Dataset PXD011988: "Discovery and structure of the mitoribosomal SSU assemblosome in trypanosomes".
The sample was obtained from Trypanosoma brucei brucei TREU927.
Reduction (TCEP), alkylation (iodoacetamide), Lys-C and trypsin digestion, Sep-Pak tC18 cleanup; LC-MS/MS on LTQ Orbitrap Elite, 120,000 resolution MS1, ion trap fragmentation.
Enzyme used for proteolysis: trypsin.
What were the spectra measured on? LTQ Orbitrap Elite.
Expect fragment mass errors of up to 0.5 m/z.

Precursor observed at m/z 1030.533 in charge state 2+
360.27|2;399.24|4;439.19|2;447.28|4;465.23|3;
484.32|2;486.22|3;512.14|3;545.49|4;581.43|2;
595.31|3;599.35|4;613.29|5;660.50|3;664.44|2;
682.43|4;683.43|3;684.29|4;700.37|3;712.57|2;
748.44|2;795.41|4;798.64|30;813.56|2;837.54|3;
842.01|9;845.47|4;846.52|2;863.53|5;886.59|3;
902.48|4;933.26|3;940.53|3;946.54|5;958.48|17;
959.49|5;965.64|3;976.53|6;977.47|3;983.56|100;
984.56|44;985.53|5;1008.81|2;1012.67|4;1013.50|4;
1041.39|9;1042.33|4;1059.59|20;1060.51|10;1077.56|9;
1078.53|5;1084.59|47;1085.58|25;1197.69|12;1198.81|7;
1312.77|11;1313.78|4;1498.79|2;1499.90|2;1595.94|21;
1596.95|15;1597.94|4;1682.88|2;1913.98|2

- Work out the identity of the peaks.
  983.56 y9+, 1084.59 y10+, 984.56 y9+ isotope, 798.64 y14++, 1085.58 y10+ isotope, 1595.94 y14+, 1059.59 b9-H2O+, 958.48 b8-H2O+, 1596.95 y14+ isotope, 1197.69 y11+, 1312.77 y12+, 1060.51 b9-H2O+ isotope, 1077.56 b9+, 842.01 y15++, 1198.81 y11+ isotope, 976.53 b8+, 863.53 b7+, 1078.53 b9+ isotope, 1313.78 y12+ isotope, 845.47 b7-H2O+, 599.35 y11++, 447.28 b4-H2O+, 545.49 y5+, 886.59 y8+, 465.23 b4+, 965.64 y9-H2O+, 660.50 y6+, 977.47 b8+ isotope, 360.27 b3-H2O+, 846.52 b7-H2O+ isotope, 1682.88 y15+, 1913.98 b17+, 748.44 b6+, 1498.79 y13+

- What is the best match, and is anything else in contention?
  YTLSPWDITPPEDSVVLK
Confidence: almost certain, 99%

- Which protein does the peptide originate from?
  Enoyl-CoA hydratase/isomerase domain-containing protein (Tb11.01.1910, Q383R4), residues 611 to 628.

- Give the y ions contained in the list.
  y5, y6, y8, y9, y10, y11, y12, y13, y14 and y15.

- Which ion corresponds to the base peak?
  The peak at m/z 983.56 is y9+: the last 9 residues (PPEDSVVLK), charge 1+.

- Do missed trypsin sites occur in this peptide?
  None present.